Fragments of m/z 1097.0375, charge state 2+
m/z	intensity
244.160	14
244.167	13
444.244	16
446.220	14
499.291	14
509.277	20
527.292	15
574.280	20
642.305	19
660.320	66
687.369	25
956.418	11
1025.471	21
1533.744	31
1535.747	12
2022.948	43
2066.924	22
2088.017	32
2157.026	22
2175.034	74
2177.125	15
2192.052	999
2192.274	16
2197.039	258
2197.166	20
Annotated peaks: 244.167 y2 +PK, 446.220 y4 +SD, 574.280 y5 +Q, 687.369 y6 +L, 1533.744 y14, 2022.948 y19, 444.244 b5, 660.320 b7 +TD, 527.292 b6-H2O, 642.305 b7-H2O
Peptide: AVSVSTDPSGC[Carbamidomethyl]NFAILQSDPK - 90%
Theoretical neutral mass: 2192.0419 Da; Mass error: +8.4 ppm; Share of listed intensity explained: 14%; Bond coverage: 7 of 20; Protein's organism: Mus musculus

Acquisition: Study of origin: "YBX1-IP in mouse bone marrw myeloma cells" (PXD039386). Organism of origin: Mus musculus. Sample conditions: material: bone marrow myeloma cells; treatment: immunoprecipitation with anti-YBX1 antibody; extract: YBX1 immunoprecipitate, in-gel trypsin digest. Enzyme: trypsin. The instrument in this experiment was Q Exactive HF; ions were fragmented by CID.